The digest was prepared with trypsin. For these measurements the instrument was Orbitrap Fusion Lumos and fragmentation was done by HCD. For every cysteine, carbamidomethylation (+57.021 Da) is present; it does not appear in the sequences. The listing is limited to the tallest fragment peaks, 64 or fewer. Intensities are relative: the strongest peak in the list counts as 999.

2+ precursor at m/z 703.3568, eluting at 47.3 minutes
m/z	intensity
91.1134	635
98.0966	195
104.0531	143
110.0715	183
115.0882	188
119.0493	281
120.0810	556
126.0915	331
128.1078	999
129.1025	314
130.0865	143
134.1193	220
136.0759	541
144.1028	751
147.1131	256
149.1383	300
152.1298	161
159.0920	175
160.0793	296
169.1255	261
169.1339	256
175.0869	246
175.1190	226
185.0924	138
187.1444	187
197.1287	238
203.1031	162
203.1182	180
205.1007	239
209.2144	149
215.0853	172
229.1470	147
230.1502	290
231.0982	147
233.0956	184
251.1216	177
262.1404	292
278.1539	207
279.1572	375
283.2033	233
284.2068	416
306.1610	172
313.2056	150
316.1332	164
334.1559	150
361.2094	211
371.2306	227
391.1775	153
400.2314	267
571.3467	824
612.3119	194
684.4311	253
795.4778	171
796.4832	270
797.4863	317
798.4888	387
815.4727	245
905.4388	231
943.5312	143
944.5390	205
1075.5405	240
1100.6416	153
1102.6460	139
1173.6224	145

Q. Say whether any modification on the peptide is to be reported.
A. Nope.

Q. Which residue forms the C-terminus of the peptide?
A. Lysine, symbol K.

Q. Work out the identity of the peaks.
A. y1 +K at 147.1131 | y2 +D at 262.1404 | y3 +V at 361.2094 | y5 +PI at 571.3467 | y6 +L at 684.4311 | y7 +M at 815.4727 | y8 +Q at 943.5312 | y10 +TE at 1173.6224 | b2 +MT at 233.0956 | y1-H2O at 129.1025 | y1-NH3 at 130.0865 | b2-H2O at 215.0853 | b3-H2O at 316.1332 | a2 at 205.1007 | Imm-M at 104.0531

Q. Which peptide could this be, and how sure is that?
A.
1. MTTEQMLPIVDK, probability 0.99

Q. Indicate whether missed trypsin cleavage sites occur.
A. No, none.